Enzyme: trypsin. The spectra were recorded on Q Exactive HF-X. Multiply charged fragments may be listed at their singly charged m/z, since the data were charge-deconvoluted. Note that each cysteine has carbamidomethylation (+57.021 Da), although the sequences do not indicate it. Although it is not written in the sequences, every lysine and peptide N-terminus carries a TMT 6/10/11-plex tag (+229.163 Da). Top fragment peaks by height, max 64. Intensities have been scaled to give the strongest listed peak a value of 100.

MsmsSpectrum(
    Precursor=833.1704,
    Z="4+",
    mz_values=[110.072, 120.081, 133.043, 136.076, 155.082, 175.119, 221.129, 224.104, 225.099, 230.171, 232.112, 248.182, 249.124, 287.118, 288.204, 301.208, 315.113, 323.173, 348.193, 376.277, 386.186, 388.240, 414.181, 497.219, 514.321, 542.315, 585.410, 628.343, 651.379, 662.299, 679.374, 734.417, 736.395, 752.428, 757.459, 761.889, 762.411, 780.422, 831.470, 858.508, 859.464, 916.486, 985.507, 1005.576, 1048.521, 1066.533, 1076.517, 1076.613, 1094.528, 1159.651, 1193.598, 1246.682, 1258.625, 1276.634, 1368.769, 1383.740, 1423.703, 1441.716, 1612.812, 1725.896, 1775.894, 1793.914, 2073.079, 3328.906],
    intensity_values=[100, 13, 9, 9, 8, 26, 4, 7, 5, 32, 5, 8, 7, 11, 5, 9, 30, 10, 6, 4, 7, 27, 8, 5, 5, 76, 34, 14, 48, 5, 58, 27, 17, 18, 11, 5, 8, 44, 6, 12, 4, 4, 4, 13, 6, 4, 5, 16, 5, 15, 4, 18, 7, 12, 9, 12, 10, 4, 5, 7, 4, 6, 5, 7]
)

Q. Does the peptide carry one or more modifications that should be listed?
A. Yes. Reportable: oxidation on M19.

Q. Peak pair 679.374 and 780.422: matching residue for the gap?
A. Observed 101.048, residue mass 101.048, matched to threonine (T).

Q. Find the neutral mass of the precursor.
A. With 1.00728 as the proton mass, (m/z − 1.00728) × 4 = 3328.652 Da.

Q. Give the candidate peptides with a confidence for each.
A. ASPGHTPGCVTFVLNDHSM[Oxidation]AFTGDALLIR
P(correct): 0.99

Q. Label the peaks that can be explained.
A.
- y1+, 175.119
- y2+, 288.204
- y5+, 585.410
- y7+, 757.459
- y8+, 858.508
- y9+, 1005.576
- y10+, 1076.613
- b1+, 301.208
- b2+, 388.240
- b4+, 542.315
- b5+, 679.374
- b6+, 780.422
- b9+, 1094.528
- b10+, 1193.598
- b12+, 1441.716
- y11-CH4SO+, 1159.651
- y12-CH4SO+, 1246.682
- y13-CH4SO+, 1383.740
- y15-CH4SO+, 1612.812
- y16-CH4SO+, 1725.896
- y19-CH4SO+, 2073.079
- b6-H2O+, 762.411
- b7-H2O+, 859.464
- b8-H2O+, 916.486
- b9-H2O+, 1076.517
- b11-H2O+, 1276.634
- b12-H2O+, 1423.703
- b13-H2O++, 761.889
- a4+, 514.321
- a5+, 651.379
- a6+, 752.428
- a9+, 1066.533
- PG internal, 155.082
- TF-CO internal, 221.129
- HS internal, 225.099
- TF internal, 249.124
- PGC internal, 315.113
- VTF internal, 348.193
- PGCV internal, 414.181
- PGCVTF internal, 662.299
- immonium H, 110.072
- immonium F, 120.081
- immonium C(cam), 133.043
- whole tag, 230.171